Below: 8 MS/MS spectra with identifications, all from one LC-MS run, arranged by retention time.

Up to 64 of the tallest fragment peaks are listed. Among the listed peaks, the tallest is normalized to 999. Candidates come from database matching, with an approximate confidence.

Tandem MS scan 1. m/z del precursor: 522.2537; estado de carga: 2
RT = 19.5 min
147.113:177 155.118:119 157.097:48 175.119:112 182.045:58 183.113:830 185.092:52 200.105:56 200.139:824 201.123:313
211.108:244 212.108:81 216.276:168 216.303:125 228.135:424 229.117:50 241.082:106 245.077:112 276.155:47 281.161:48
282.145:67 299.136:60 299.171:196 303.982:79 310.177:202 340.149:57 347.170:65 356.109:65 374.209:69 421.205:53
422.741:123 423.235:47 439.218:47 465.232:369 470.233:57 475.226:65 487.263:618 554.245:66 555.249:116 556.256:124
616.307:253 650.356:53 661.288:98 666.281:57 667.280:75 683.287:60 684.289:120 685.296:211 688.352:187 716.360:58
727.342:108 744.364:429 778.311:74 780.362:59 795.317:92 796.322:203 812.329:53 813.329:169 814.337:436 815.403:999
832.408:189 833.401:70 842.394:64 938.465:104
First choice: GGPSGPSVEEK
Estimated confidence: very likely
Also possible: none close
Ion assignments: 147.113 = y1, 276.155 = y2, 299.136 = b4, 465.232 = y9^2, 688.352 = y6, 832.408 = y8
Looks chimeric with: EVEEDEYK [z=2] - 229.117 = b2, 310.177 = y2, 439.218 = y3, 554.245 = y4, 683.287 = y5, 812.329 = y6

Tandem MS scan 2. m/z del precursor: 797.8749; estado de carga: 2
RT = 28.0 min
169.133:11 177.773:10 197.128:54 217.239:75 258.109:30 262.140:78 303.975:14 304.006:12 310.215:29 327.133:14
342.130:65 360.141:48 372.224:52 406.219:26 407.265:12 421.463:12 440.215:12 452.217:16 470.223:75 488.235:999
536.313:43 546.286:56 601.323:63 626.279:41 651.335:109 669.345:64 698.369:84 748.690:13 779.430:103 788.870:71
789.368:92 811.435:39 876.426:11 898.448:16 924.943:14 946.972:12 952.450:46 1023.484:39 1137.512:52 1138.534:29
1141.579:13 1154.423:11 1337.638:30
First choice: QESINAYNEPNSTK
Estimated confidence: very likely
Also possible: none close
Ion assignments: 258.109 = b2, 327.133 = b3-H2O, 440.215 = b4-H2O, 546.286 = y5, 626.279 = b6-NH3, 788.870 = p-H2O^2, 789.368 = y7, 952.450 = y8, 1023.484 = y9, 1137.512 = y10, 1337.638 = y12

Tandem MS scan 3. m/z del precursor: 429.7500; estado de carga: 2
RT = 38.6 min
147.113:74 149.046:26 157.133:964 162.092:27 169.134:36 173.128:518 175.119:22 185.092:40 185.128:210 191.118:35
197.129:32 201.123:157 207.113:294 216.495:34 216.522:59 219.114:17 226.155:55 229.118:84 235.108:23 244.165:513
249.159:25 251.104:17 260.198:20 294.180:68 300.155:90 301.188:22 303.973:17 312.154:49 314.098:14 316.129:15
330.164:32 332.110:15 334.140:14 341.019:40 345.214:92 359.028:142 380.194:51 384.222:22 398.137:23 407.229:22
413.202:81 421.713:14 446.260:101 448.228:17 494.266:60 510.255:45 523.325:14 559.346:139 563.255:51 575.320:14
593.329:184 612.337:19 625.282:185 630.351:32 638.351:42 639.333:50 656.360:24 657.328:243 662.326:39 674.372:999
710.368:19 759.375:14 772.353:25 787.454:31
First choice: AIDITTPK
Estimated confidence: near certain
Also possible: none close
Ion assignments: 147.113 = y1, 157.133 = a2, 185.128 = b2, 201.123 = int ID-CO, 226.155 = y2-H2O, 229.118 = int ID, 244.165 = y2, 300.155 = b3, 312.154 = int DIT-H2O, 330.164 = int DIT, 345.214 = y3, 446.260 = y4, 559.346 = y5, 656.360 = y6-H2O, 674.372 = y6, 787.454 = y7

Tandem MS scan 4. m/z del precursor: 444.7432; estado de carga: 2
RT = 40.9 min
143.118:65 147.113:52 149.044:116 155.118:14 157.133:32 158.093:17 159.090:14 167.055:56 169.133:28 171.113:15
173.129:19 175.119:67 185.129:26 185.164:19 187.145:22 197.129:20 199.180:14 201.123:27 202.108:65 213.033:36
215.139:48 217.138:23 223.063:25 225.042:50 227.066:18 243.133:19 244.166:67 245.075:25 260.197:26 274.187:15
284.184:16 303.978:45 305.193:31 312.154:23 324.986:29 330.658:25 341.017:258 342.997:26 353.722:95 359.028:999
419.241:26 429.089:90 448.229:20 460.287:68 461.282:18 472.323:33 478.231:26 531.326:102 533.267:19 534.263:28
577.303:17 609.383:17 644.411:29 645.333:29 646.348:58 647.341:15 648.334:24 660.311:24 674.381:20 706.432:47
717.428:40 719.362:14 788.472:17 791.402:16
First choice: EDIASVVR
Estimated confidence: very likely
Also possible: none close
Ion assignments: 158.093 = y1-NH3, 175.119 = y1, 227.066 = b2-H2O, 245.075 = b2, 274.187 = y2, 460.287 = y4, 531.326 = y5, 644.411 = y6

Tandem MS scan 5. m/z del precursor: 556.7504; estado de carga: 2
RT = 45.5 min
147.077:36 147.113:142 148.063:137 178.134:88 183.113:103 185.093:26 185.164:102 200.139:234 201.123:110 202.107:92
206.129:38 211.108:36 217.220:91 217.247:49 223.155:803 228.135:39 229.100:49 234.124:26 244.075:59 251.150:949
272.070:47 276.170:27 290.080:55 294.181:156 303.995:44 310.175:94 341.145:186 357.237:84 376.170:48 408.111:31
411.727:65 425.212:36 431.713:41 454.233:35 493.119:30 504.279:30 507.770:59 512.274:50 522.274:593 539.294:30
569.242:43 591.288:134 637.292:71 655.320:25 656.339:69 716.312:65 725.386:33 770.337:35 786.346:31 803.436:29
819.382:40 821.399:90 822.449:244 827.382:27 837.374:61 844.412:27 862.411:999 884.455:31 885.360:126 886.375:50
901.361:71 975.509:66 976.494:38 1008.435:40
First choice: NLDDDM[+15.9949]VFK
Estimated confidence: very likely
Also possible: none close
Ion assignments: 147.113 = y1, 200.139 = a2, 211.108 = b2-NH3, 228.135 = b2, 276.170 = y2-H2O, 294.181 = y2, 637.292 = y5-H2O, 655.320 = y5, 770.337 = y6, 885.360 = y7
Looks chimeric with: HLPQDPMFK [z=2] - 251.150 = b2, 522.274 = y4, 591.288 = b5, 819.382 = b7, 862.411 = y7

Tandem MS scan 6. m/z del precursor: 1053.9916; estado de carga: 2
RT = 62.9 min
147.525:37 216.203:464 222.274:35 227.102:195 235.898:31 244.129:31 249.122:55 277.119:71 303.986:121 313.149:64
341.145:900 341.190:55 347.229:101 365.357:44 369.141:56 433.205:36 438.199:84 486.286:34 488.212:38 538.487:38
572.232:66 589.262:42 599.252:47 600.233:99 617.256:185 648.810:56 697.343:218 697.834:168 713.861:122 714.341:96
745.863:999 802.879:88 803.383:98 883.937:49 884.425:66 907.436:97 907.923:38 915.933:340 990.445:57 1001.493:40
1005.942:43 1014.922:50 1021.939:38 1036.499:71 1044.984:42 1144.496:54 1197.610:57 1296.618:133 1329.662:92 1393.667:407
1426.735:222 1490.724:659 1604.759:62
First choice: FEPENPPPYEEAM[+15.9949]NVSLK
Estimated confidence: very likely
Also possible: none close
Ion assignments: 227.102 = int EP, 249.122 = a2, 277.119 = b2, 341.145 = int PEN, 347.229 = y3, 438.199 = int PENP, 589.262 = a5, 599.252 = b5-H2O, 600.233 = b5-NH3, 617.256 = b5, 648.810 = y11^2, 697.343 = y12^2, 713.861 = y13-CH4SO^2, 745.863 = y13^2, 802.879 = y14^2, 803.383 = y14^2 13C, 883.937 = y16-CH4SO^2, 915.933 = y16^2, 1036.499 = y9, 1044.984 = p-H2O^2, 1296.618 = y11, 1329.662 = y12-CH4SO, 1393.667 = y12, 1490.724 = y13, 1604.759 = y14

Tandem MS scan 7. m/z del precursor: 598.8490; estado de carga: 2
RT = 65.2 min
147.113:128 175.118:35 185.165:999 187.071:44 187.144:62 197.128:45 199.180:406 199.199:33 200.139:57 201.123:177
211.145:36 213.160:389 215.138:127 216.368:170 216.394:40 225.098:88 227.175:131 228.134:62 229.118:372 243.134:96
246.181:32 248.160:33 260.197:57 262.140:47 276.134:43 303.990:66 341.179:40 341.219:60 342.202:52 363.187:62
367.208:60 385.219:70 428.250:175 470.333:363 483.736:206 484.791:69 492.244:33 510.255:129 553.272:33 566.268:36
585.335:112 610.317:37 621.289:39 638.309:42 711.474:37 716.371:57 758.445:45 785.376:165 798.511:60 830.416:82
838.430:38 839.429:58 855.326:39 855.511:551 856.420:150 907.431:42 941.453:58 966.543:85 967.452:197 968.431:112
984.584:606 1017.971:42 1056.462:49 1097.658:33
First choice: VELPAAQLEVK
Estimated confidence: very likely
Also possible: none close
Ion assignments: 147.113 = y1, 201.123 = a2, 229.118 = b2, 246.181 = y2, 342.202 = b3, 428.250 = y8^2, 484.791 = y9^2, 758.445 = y7
Looks chimeric with: LVQAFQFTDK [z=2] - 213.160 = b2, 262.140 = y2, 341.219 = b3, 363.187 = y3, 510.255 = y4, 856.420 = y7

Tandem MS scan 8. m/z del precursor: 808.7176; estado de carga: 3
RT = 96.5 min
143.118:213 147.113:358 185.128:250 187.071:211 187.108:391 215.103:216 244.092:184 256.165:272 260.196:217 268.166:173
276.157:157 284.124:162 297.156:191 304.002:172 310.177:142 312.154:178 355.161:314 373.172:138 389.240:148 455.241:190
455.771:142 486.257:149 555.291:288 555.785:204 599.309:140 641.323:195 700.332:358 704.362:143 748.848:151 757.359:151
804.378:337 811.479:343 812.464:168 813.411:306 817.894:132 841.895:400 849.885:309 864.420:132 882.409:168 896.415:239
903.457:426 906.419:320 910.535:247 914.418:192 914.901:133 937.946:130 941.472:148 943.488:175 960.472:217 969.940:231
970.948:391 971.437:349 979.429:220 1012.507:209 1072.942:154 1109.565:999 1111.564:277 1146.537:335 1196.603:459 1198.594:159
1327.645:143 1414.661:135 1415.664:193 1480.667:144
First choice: DVSALFPDVVNC[+57.0215]M[+15.9949]QTDNLELK
Estimated confidence: very likely
Also possible: none close
Ion assignments: 147.113 = y1, 187.108 = a2, 215.103 = b2, 260.196 = y2, 284.124 = b3-H2O, 312.154 = int PDV, 355.161 = b4-H2O, 373.172 = b4, 389.240 = y3, 486.257 = b5, 864.420 = y15-CH4SO^2, 896.415 = y15^2, 937.946 = y16-CH4SO^2, 969.940 = y16^2, 1146.537 = y20-NH3^2, 1480.667 = y12
Looks chimeric with: IAALQSAGVVVSMSPAQLGTTMYK [z=3] - 185.128 = b2, 256.165 = b3, 310.177 = y2, 700.332 = y6, 813.411 = y7, 910.535 = b10, 941.472 = y8, 1012.507 = y9, 1109.565 = y10, 1196.603 = y11, 1327.645 = y12, 1414.661 = y13

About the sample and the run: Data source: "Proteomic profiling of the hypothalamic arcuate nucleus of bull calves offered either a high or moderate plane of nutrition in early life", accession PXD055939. Sample organism: Bos taurus. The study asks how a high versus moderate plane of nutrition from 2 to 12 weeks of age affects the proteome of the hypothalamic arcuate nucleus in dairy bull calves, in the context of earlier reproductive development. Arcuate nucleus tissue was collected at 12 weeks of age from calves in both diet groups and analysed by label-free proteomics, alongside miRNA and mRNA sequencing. Conditions of this sample: material: hypothalamic arcuate nucleus. Peptides were generated by digestion with trypsin. Which instrument and fragmentation? Q Exactive HF and HCD.